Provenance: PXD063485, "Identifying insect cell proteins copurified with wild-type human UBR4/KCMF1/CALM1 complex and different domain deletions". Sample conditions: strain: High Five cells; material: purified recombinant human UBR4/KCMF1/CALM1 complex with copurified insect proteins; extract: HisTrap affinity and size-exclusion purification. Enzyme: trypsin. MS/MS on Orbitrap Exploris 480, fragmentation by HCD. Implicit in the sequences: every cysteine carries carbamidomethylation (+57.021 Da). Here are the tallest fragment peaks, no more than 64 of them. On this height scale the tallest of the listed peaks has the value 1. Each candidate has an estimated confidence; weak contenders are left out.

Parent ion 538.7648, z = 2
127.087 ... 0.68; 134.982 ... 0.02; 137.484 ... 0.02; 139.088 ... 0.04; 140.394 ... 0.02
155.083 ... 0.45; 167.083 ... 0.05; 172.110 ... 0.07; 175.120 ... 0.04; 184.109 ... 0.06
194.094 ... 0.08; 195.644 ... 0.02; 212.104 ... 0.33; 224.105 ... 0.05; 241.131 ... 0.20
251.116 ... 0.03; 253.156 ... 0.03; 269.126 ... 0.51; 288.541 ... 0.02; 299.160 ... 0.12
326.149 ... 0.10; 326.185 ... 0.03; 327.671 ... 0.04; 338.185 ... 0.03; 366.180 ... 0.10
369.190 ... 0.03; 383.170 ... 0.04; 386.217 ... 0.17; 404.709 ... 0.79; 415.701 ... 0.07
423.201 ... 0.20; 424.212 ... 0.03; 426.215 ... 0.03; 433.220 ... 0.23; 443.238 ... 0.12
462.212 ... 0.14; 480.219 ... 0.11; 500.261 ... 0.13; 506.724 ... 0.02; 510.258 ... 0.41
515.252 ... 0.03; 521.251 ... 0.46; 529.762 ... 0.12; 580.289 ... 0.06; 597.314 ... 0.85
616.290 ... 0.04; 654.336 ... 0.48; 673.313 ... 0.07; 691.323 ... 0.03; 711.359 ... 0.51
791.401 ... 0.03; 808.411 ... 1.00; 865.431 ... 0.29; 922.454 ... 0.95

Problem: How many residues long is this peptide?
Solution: Its length is 14 residues.

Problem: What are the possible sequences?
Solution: GPGGPGGPGGPGGR
Confidence in the match: secure

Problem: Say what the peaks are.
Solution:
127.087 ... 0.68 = a2; 134.982 ... 0.02 = ?; 137.484 ... 0.02 = ?; 139.088 ... 0.04 = ?; 140.394 ... 0.02 = ?
155.083 ... 0.45 = b2; 167.083 ... 0.05 = ?; 172.110 ... 0.07 = ?; 175.120 ... 0.04 = y1; 184.109 ... 0.06 = a3
194.094 ... 0.08 = b3-H2O; 195.644 ... 0.02 = ?; 212.104 ... 0.33 = b3; 224.105 ... 0.05 = ?; 241.131 ... 0.20 = a4
251.116 ... 0.03 = b4-H2O; 253.156 ... 0.03 = ?; 269.126 ... 0.51 = b4; 288.541 ... 0.02 = ?; 299.160 ... 0.12 = y7++
326.149 ... 0.10 = ?; 326.185 ... 0.03 = ?; 327.671 ... 0.04 = y8++; 338.185 ... 0.03 = a5; 366.180 ... 0.10 = b5
369.190 ... 0.03 = y4-NH3; 383.170 ... 0.04 = ?; 386.217 ... 0.17 = y4; 404.709 ... 0.79 = y10++; 415.701 ... 0.07 = ?
423.201 ... 0.20 = b6; 424.212 ... 0.03 = ?; 426.215 ... 0.03 = y5-NH3; 433.220 ... 0.23 = y11++; 443.238 ... 0.12 = y5
462.212 ... 0.14 = b7-H2O; 480.219 ... 0.11 = b7; 500.261 ... 0.13 = y6; 506.724 ... 0.02 = ?; 510.258 ... 0.41 = y13++
515.252 ... 0.03 = ?; 521.251 ... 0.46 = ?; 529.762 ... 0.12 = p-H2O++; 580.289 ... 0.06 = y7-NH3; 597.314 ... 0.85 = y7
616.290 ... 0.04 = b9-H2O; 654.336 ... 0.48 = y8; 673.313 ... 0.07 = b10-H2O; 691.323 ... 0.03 = b10; 711.359 ... 0.51 = y9
791.401 ... 0.03 = ?; 808.411 ... 1.00 = y10; 865.431 ... 0.29 = y11; 922.454 ... 0.95 = y12